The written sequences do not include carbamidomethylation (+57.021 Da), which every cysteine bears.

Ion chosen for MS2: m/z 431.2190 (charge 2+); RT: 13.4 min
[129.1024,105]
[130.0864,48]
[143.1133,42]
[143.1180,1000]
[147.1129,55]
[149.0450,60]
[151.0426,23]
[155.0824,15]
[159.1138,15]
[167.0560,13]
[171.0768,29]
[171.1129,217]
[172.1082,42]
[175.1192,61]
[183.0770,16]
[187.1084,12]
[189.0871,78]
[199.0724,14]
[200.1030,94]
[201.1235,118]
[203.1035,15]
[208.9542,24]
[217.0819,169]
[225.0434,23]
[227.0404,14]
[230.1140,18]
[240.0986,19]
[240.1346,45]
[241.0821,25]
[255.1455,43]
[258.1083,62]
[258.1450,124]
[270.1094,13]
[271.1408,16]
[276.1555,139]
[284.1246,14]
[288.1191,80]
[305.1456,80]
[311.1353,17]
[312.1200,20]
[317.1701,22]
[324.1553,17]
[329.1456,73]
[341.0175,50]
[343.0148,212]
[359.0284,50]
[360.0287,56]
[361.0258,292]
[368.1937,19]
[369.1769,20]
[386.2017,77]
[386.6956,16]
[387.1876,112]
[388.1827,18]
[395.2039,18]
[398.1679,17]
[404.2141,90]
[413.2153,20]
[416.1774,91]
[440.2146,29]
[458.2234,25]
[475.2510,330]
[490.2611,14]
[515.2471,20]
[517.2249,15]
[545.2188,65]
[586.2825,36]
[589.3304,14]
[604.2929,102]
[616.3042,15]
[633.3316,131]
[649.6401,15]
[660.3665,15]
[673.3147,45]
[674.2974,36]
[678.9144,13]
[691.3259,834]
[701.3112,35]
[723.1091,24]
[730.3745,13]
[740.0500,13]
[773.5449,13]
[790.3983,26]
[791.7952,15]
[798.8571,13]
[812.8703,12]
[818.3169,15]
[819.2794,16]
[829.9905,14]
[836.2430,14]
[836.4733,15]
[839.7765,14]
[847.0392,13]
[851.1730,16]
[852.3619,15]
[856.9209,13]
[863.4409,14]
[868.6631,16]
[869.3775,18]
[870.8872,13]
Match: AVSEAQEK
Est. probability: 99%
Molecular formula: C35H60N10O15
Calculated mass: 860.4240 Da
Error: -0.6 ppm
Share of listed intensity explained: 67%
Organism: Homo sapiens
Stretches of unproven order: none
Peak assignments: 129.1024 -> y1-H2O, 130.0864 -> y1-NH3, 143.1180 -> a2, 147.1129 -> y1, 159.1138 -> internal-VS-CO, 171.1129 -> b2, 172.1082 -> internal-AQ-CO, 187.1084 -> internal-VS, 189.0871 -> internal-SE-CO, 199.0724 -> internal-SE-H2O, 200.1030 -> internal-AQ, 217.0819 -> internal-SE, 230.1140 -> internal-QE-CO, 240.0986 -> internal-QE-H2O, 240.1346 -> b3-H2O, 258.1083 -> internal-QE, 258.1450 -> b3, 270.1094 -> internal-SEA-H2O, 276.1555 -> y2, 288.1191 -> internal-SEA, 311.1353 -> internal-EAQ-H2O, 329.1456 -> internal-EAQ, 369.1769 -> b4-H2O, 386.2017 -> y3-H2O, 386.6956 -> y7-H2O 2+, 387.1876 -> b4, 404.2141 -> y3, 416.1774 -> internal-SEAQ, 440.2146 -> b5-H2O, 458.2234 -> b5, 475.2510 -> y4, 586.2825 -> b6, 604.2929 -> y5, 673.3147 -> y6-H2O, 674.2974 -> y6-NH3, 691.3259 -> y6, 790.3983 -> y7

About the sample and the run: Derived from Homo sapiens. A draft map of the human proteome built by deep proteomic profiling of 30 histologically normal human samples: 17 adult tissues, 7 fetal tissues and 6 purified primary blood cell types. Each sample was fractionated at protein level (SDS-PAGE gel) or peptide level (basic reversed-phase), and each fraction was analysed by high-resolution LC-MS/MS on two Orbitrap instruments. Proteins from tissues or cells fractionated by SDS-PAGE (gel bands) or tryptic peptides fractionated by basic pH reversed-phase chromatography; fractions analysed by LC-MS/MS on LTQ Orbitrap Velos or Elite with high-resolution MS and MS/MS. Sample conditions: clinical group: histologically normal; time: adult; material: CD8+ T cells; extract: SDS-PAGE gel protein fractionation; method: gel fractionation, LTQ Orbitrap Elite; fraction: 07. The digestion used trypsin. Dissociation method: HCD.